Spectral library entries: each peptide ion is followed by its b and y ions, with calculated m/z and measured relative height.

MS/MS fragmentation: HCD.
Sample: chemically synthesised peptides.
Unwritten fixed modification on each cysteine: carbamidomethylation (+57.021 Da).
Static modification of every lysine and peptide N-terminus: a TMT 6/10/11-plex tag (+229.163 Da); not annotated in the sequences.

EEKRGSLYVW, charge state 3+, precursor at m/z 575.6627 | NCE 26
- 205.097:31 "y1"
- 619.366:15 "y8^2+"
- 711.411:77 "b8^2+"
- 760.945:100 "b9^2+"

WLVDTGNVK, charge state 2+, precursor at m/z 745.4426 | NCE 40
- 376.276:63 "y1"
- 416.250:100 "b1"
- 475.344:20 "y2"
- 529.334:58 "b2"
- 589.387:8 "y3"
- 628.402:22 "b3"
- 646.409:16 "y4"
- 743.429:43 "b4"
- 747.456:36 "y5"
- 844.477:8 "b5"
- 862.483:19 "y6"
- 901.498:6 "b6"
- 961.552:13 "y7"
- 1015.541:12 "b7"
- 1074.636:11 "y8"
- 1114.609:4 "b8"

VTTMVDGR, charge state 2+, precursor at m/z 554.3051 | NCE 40
- 175.119:33 "y1"
- 232.140:100 "y2"
- 329.239:16 "b1"
- 347.167:3 "y3"
- 430.286:10 "b2"
- 446.236:2 "y4"
- 531.334:23 "b3"
- 577.276:1 "y5"
- 662.374:16 "b4"
- 678.324:3 "y6"
- 761.443:4 "b5"
- 779.372:8 "y7"
- 876.470:11 "b6"

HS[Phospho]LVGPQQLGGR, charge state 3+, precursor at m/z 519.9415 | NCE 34
- 175.119:18 "y1"
- 184.118:3 "b1^2+"
- 201.627:2 "y4^2+"
- 232.140:8 "y2"
- 267.617:14 "b2^2+"
- 289.162:83 "y3"
- 324.159:15 "b3^2+"
- 329.685:2 "y6^2+"
- 367.229:29 "b1"
- 373.694:6 "b4^2+"
- 378.212:69 "y7^2+"
- 402.246:78 "y4"
- 406.722:29 "y8^2+"
- 450.731:2 "b6^2+"
- 456.257:3 "y9^2+"
- 514.760:5 "b7^2+"
- 530.305:100 "y5"
- 534.227:15 "b2"
- 578.789:2 "b8^2+"
- 647.312:4 "b3"
- 658.363:50 "y6"
- 746.380:33 "b4"
- 755.416:43 "y7"
- 803.401:17 "b5"
- 812.437:83 "y8"
- 911.506:5 "y9"

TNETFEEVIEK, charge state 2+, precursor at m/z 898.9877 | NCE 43
- 331.218:58 "b1"
- 376.276:100 "y1"
- 445.261:47 "b2"
- 505.318:65 "y2"
- 574.303:74 "b3"
- 618.402:51 "y3"
- 675.351:69 "b4"
- 717.471:23 "y4"
- 822.419:35 "b5"
- 846.513:17 "y5"
- 951.462:63 "b6"
- 975.556:12 "y6"
- 1080.505:86 "b7"
- 1122.624:8 "y7"
- 1179.573:27 "b8"
- 1223.672:6 "y8"
- 1292.657:8 "b9"
- 1421.700:6 "b10"

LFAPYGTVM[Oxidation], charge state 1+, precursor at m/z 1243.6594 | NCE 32
- 166.053:3 "y1"
- 265.122:3 "y2"
- 343.254:29 "b1"
- 423.191:2 "y4"
- 490.323:63 "b2"
- 561.360:100 "b3"
- 586.254:1 "y5"
- 658.413:5 "b4"
- 683.307:14 "y6"
- 754.344:3 "y7"
- 821.476:13 "b5"
- 878.497:9 "b6"
- 979.545:16 "b7"
- 1078.613:9 "b8"

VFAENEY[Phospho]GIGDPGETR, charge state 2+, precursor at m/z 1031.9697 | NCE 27
- 175.119:2 "y1"
- 276.167:7 "y2"
- 329.239:8 "b1"
- 476.307:4 "b2"
- 547.344:3 "b3"
- 559.283:100 "y5"
- 676.387:4 "b4"
- 731.332:2 "y7"
- 790.430:2 "b5"
- 901.437:1 "y9"
- 919.472:2 "b6"
- 1162.502:1 "b7"
- 1332.607:2 "b9"
- 1387.553:1 "y12"
- 1504.656:29 "b11"
- 1734.701:1 "y15"

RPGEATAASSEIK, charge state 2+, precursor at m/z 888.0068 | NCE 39
- 376.276:100 "y1"
- 386.271:100 "b1"
- 489.360:56 "y2"
- 618.402:12 "y3"
- 643.831:19 "b11^2+"
- 669.388:25 "b4"
- 705.434:19 "y4"
- 792.466:25 "y5"
- 863.504:19 "y6"
- 934.541:19 "y7"
- 1035.588:6 "y8"
- 1106.625:19 "y9"
- 1157.611:6 "b10"
- 1235.668:6 "y10"
- 1286.654:50 "b11"
- 1389.742:56 "y12"
- 1399.738:6 "b12"

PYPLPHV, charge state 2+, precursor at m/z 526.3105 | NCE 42
- 255.145:26 "y2"
- 327.223:1 "b1"
- 352.198:15 "y3"
- 490.286:100 "b2"
- 562.335:1 "y5"
- 587.339:13 "b3"
- 700.423:59 "b4"

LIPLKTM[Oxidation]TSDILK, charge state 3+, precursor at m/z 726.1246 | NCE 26
- 343.254:23 "b1"
- 376.276:17 "y1"
- 456.338:58 "b2"
- 489.360:15 "y2"
- 512.370:16 "b5^2+"
- 562.894:7 "b6^2+"
- 602.444:33 "y3"
- 686.936:14 "b8^2+"
- 717.471:7 "y4"
- 730.452:12 "b9^2+"
- 755.949:19 "y9^2+"
- 787.965:48 "b10^2+"
- 804.503:10 "y5"
- 812.491:5 "y10^2+"
- 844.507:15 "b11^2+"
- 861.018:100 "y11^2+"
- 901.049:16 "b12^2+"
- 905.551:10 "y6"
- 917.560:32 "y12^2+"

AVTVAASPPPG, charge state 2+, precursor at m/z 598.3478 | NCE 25
- 173.092:6 "y2"
- 270.145:31 "y3"
- 367.198:100 "y4"
- 400.276:2 "b2"
- 454.230:5 "y5"
- 501.323:2 "b3"
- 600.392:7 "b4"
- 671.429:7 "b5"
- 742.466:17 "b6"
- 829.498:76 "b7"
- 926.551:3 "b8"